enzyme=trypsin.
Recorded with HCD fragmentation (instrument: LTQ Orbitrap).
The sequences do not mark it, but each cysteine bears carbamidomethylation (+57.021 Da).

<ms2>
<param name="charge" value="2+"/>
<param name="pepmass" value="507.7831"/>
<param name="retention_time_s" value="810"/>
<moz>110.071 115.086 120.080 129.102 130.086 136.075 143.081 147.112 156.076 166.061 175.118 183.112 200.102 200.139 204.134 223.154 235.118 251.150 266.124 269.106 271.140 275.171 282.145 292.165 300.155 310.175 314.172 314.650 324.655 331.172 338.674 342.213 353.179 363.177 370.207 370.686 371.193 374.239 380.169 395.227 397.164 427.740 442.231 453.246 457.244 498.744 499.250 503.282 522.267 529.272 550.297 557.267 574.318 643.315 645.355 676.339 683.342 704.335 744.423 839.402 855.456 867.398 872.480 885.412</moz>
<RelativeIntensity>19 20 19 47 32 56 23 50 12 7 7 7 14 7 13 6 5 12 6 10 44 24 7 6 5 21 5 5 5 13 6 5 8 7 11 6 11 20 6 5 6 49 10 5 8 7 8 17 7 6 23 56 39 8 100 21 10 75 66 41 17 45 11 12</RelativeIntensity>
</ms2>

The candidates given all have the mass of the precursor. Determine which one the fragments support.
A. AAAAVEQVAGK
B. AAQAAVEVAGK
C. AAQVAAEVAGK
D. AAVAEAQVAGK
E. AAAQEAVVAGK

It is C, AAQVAAEVAGK.

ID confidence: 99%
Ions assigned: 147.112 -> y1 | 204.134 -> y2 | 275.171 -> y3 | 374.239 -> y4 | 503.282 -> y5 | 574.318 -> y6 | 645.355 -> y7 | 744.423 -> y8 | 872.480 -> y9 | 143.081 -> b2 | 271.140 -> b3 | 370.207 -> b4 | 129.102 -> y1-H2O | 130.086 -> y1-NH3 | 314.172 -> y7-H2O^2 | 855.456 -> y9-NH3 | 427.740 -> y9-H2O^2 | 353.179 -> b4-NH3 | 115.086 -> a2 | 342.213 -> a4 | 200.102 -> internal-AQ | 282.145 -> internal-AEV-H2O | 300.155 -> internal-AEV | 371.193 -> internal-VAAE